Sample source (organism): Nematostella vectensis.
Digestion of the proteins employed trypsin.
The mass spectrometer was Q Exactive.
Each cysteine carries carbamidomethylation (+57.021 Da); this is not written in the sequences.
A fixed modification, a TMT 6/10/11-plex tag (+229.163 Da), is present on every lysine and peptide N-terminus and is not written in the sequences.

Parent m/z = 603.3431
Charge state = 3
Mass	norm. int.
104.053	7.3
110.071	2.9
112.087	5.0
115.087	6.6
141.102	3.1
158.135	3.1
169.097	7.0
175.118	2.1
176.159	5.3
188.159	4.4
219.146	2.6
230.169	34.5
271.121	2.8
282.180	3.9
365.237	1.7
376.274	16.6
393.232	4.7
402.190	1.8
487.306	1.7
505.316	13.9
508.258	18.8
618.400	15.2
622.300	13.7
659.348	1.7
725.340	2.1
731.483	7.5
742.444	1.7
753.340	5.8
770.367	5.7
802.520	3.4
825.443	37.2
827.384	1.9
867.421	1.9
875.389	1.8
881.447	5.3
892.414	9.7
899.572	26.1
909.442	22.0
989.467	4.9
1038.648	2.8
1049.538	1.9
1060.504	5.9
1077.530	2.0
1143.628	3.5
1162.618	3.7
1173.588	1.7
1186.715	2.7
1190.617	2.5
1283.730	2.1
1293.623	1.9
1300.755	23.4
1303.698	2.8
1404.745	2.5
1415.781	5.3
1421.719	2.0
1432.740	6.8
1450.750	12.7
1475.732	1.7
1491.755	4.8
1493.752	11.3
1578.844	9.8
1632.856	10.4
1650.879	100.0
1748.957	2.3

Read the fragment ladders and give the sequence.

Precursor m/z 603.3431 at 3+ works out to 1807.007 Da neutral mass.

Start at 19.018 (water plus a proton) and follow the y series from the C-terminus:
y1 376.274: +357.256 = K(+229.16)
y2 505.316: +129.042 = E
y3 618.400: +113.084 = L/I
y4 731.483: +113.083 = L/I
y5 802.520: +71.037 = A
y6 899.572: +97.052 = P
y8 1186.715: +287.143 = a mass that would fit M + R, or T + W
y9 1300.755: +114.040 = N
y10 1415.781: +115.026 = D
What remains between the final y ion and the whole peptide (MH+)? 392.23 = Y with the terminal +229.16

b series (read from the N-terminus; start 1.007, a proton):
b1 393.232: +392.225 = Y with the terminal +229.16
b2 508.258: +115.026 = D
b3 622.300: +114.042 = N
b4 753.340: +131.040 = M
b5 909.442: +156.102 = R
b7 1077.530: +168.088 = a mass that would fit A + P
b8 1190.617: +113.087 = L/I
b9 1303.698: +113.081 = L/I
b10 1432.740: +129.042 = E
Step from the last b ion to MH+ less water: 357.26 = K(+229.16)

YDNMRPALLEK, calculated mass 1807.007 Da, is the peptide that was matched. Caveat: nothing in these steps tells L from I.

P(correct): 0.99
Fragment matches: imm(M) (104.053); imm(R-NH3) (112.087); internal PA-CO (141.102); internal PA (169.097); cleaved tag (230.169); internal PAL (282.180); a1 (365.237); y1 (376.274); b1 (393.232); internal NMR (402.190); y2-H2O (487.306); y2 (505.316); b2 (508.258); y3 (618.400); b3 (622.300); y4 (731.483); b4 (753.340); y5 (802.520); a5 (881.447); b5-NH3 (892.414); y6 (899.572); b5 (909.442); b6-NH3 (989.467); y7-NH3 (1038.648); a7 (1049.538); b7-NH3 (1060.504); b7 (1077.530); a8 (1162.618); b8-NH3 (1173.588); y8 (1186.715); b8 (1190.617); y9-NH3 (1283.730); y9 (1300.755); b9 (1303.698); a10 (1404.745); y10 (1415.781); b10 (1432.740)